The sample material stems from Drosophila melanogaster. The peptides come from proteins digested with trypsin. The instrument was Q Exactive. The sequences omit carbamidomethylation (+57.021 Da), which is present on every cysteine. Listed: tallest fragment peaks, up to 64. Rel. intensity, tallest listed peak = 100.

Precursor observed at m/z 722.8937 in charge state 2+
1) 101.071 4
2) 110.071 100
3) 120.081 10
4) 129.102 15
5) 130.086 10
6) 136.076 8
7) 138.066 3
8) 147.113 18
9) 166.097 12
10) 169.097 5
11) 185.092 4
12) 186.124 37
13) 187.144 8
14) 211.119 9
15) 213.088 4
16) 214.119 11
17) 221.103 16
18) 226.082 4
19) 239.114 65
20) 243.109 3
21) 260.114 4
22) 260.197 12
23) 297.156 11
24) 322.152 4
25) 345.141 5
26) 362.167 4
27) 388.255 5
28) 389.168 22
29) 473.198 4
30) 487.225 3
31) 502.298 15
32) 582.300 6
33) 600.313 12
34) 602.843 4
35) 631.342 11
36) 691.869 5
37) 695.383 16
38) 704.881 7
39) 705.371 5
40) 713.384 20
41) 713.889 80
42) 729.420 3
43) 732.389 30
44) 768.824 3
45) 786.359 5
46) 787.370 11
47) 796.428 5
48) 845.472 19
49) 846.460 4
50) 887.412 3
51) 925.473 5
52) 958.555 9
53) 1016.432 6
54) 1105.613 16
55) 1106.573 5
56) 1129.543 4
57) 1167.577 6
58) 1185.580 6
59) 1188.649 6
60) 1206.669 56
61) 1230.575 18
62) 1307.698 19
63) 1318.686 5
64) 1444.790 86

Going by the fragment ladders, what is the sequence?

The 2+ precursor ion, m/z 722.8937, has neutral mass 1443.773 Da.

y ions in order from the C-terminus, measured from water plus a proton (19.018):
y1 147.113: +128.095 = K
y2 260.197: +113.084 = L/I
y3 388.255: +128.058 = Q
y4 502.298: +114.043 = N
y5 631.342: +129.044 = E
y6 732.389: +101.047 = T
y7 845.472: +113.083 = L/I
y8 958.555: +113.083 = L/I
y9 1105.613: +147.058 = F
y10 1206.669: +101.056 = T
From the final y ion to the full peptide (MH+): 238.11 = perhaps H + T (order unknown)

With a proton (1.007) as the starting point, the b ladder from the N-terminus reads:
b2 239.114: +238.107 = perhaps H + T (order unknown)
b4 487.225: +248.111 = perhaps F + T (order unknown)
b5 600.313: +113.088 = L/I
b 1185.580: +585.267 = an unresolved gap
(MH+ - H2O) less the final b ion: 241.19 = perhaps K + L/I (order unknown)

Sequence with mass gaps: <238.107>TFLLTENQLK. L = Leu or Ile.

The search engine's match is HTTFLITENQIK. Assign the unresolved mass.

Gap 238.107 -> HT (238.107)
Whole peptide: calculated 1443.772 Da, measured 1443.773.

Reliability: high, 99%
Labelled peaks: 147.113 y1, 260.197 y2, 388.255 y3, 502.298 y4, 631.342 y5, 732.389 y6, 845.472 y7, 958.555 y8, 1105.613 y9, 1206.669 y10, 239.114 b2, 487.225 b4, 600.313 b5, 1185.580 b10, 129.102 y1-H2O, 130.086 y1-NH3, 1188.649 y10-H2O, 221.103 b2-H2O, 322.152 b3-H2O, 582.300 b5-H2O, 695.383 b6-H2O, 796.428 b7-H2O, 925.473 b8-H2O, 1167.577 b10-H2O, 211.119 a2, 713.889 p-H2O++, 243.109 internal-NQ, 345.141 internal-TEN, 473.198 internal-TENQ, 101.071 imm(Q), 110.071 imm(H), 120.081 imm(F)